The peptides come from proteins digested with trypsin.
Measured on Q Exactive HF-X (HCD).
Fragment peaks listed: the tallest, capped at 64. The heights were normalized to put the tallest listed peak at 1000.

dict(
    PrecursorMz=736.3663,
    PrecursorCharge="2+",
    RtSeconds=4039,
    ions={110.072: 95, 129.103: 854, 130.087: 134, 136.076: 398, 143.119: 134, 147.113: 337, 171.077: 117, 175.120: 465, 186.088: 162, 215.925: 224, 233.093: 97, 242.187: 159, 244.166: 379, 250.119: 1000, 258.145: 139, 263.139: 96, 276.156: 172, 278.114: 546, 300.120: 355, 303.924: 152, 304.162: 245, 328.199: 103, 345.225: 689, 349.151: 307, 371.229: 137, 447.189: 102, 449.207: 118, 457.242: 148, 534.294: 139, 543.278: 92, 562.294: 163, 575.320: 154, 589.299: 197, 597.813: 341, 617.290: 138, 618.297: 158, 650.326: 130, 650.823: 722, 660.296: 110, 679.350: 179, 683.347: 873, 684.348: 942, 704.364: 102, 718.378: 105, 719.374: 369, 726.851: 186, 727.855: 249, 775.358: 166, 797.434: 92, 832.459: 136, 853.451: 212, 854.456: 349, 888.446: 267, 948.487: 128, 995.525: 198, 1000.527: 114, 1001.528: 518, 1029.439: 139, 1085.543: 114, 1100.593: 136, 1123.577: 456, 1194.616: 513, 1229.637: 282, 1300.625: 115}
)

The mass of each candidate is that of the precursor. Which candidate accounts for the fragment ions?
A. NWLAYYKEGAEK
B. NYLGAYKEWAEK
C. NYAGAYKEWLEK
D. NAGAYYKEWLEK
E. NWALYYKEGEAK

(C)

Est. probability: 0.99
Peak annotations:
a2	250.119
y1-H2O	129.103
b2	278.114
y10	1194.616
y9	1123.577
Imm-Y	136.076
y10 2+	597.813
y1	147.113
b3	349.151
parent-NH3 2+	727.855
y7	995.525
y10-NH3 2+	589.299
y11 2+	679.350
y2	276.156
y9 2+	562.294
y4	575.320
y2-H2O	258.145
y3-H2O	371.229
y6	832.459
y1-NH3	130.087
b8 2+	449.207
y5	704.364
Looks chimeric with: LKEVLLQVEDER (2+, m/z 735.91): y1 175.120, b2 242.187, y2 304.162, y6 775.358, y7 888.446, y8 1001.528, y9 1100.593, y10 1229.637